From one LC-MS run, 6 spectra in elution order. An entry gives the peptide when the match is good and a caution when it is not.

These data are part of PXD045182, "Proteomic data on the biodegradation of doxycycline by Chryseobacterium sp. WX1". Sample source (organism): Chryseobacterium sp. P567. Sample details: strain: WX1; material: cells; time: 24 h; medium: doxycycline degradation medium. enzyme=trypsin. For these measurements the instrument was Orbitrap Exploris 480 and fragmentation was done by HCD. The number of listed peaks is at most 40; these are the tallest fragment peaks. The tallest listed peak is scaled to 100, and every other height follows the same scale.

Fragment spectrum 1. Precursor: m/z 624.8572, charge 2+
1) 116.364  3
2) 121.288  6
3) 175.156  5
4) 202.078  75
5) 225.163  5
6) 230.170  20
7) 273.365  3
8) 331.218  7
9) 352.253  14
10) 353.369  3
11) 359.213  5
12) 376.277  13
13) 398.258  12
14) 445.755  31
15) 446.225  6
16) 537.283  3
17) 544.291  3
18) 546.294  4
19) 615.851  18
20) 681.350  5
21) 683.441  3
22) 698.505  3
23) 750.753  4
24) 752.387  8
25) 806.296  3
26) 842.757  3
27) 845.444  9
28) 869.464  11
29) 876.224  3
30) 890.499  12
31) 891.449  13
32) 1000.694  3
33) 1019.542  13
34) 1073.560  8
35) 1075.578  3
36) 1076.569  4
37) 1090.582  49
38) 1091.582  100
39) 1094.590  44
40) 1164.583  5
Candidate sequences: no peptide assigned

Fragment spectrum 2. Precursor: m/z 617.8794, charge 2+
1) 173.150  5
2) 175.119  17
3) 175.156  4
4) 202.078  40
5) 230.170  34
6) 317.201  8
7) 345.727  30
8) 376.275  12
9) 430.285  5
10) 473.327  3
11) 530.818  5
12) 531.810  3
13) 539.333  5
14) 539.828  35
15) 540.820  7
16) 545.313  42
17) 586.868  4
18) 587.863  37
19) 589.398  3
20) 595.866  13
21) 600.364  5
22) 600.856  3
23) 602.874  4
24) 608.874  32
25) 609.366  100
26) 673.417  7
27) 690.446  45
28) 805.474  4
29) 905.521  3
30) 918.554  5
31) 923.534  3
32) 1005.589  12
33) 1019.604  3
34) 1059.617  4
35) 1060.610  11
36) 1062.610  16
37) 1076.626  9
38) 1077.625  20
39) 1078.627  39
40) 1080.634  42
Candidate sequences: {"[TMT6plex]-SLDTGK[TMT6plex]R": "likely, 65%"}
Peak annotations: 175.119 y1+; 589.398 y3+; 690.446 y4+; 345.727 y4++; 805.474 y5+; 918.554 y6+; 317.201 b1+; 430.285 b2+; 545.313 b3+; 530.818 b6++; 673.417 y4-NH3+; 608.874 parent-H2O++; 609.366 parent-NH3++; 230.170 tag ion

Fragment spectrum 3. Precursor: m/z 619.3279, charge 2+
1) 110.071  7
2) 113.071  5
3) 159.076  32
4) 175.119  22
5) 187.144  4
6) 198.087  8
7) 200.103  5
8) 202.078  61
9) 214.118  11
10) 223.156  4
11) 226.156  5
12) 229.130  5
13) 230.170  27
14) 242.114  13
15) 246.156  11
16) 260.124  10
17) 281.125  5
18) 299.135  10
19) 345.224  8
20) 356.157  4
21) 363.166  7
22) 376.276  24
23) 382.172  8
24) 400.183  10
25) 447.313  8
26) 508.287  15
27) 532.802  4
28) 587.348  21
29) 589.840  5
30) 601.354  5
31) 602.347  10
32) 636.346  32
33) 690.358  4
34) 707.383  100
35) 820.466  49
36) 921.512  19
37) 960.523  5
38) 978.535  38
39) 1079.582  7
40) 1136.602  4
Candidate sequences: no confident match

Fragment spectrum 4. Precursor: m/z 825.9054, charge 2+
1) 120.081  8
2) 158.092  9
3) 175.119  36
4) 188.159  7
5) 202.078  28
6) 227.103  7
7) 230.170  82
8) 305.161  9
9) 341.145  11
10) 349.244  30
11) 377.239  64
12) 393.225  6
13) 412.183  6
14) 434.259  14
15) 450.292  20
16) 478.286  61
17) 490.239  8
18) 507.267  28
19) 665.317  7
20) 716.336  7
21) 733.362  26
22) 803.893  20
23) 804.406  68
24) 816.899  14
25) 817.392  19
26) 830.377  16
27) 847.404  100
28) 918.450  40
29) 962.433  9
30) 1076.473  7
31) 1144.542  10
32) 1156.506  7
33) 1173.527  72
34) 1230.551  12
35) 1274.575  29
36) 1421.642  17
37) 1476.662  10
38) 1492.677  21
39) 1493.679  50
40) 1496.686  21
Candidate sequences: no reliable match

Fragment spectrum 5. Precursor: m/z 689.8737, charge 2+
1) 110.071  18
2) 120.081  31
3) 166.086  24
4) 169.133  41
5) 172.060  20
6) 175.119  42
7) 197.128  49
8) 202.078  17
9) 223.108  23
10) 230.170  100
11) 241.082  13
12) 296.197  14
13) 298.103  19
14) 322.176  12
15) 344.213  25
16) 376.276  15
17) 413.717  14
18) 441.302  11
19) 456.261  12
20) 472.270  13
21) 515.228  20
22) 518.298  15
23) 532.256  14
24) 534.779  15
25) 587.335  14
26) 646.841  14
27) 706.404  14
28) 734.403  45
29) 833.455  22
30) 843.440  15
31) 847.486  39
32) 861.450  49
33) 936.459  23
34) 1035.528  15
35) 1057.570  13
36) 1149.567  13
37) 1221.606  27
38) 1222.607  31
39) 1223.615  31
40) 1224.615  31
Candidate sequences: {"[TMT6plex]-NVSGFLPMER": "probable, 85%"}
Peak annotations: 175.119 y1+; 532.256 y4+; 936.459 y8+; 1035.528 y9+; 344.213 b1+; 587.335 b4+; 734.403 b5+; 847.486 b6+; 515.228 y4-NH3+; 1057.570 b8-H2O+; 706.404 a5+; 120.081 imm. F; 230.170 tag ion

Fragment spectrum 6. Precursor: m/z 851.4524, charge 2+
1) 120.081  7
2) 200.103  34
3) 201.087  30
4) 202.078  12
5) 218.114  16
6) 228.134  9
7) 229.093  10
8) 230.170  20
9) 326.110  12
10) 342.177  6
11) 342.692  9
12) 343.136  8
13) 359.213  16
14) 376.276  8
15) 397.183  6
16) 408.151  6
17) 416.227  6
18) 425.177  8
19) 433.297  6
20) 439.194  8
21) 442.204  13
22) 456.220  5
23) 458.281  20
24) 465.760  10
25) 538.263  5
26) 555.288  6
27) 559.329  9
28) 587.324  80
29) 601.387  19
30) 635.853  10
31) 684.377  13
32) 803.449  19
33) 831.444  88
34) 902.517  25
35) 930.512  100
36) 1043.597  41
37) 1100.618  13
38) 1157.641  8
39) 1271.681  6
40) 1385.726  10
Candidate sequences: {"[TMT6plex]-EVEPFVLGGNNVQA": "confident, 99%"}
Peak annotations: 218.114 y2+; 359.213 b1+; 458.281 b2+; 587.324 b3+; 684.377 b4+; 831.444 b5+; 930.512 b6+; 1043.597 b7+; 1100.618 b8+; 1157.641 b9+; 1271.681 b10+; 1385.726 b11+; 200.103 y2-H2O+; 201.087 y2-NH3+; 559.329 a3+; 803.449 a5+; 902.517 a6+; 228.134 internal-VQ; 229.093 internal-NN; 342.177 internal-NVQ; 343.136 internal-GGNN; 456.220 internal-NNVQ; 120.081 imm. F; 230.170 tag ion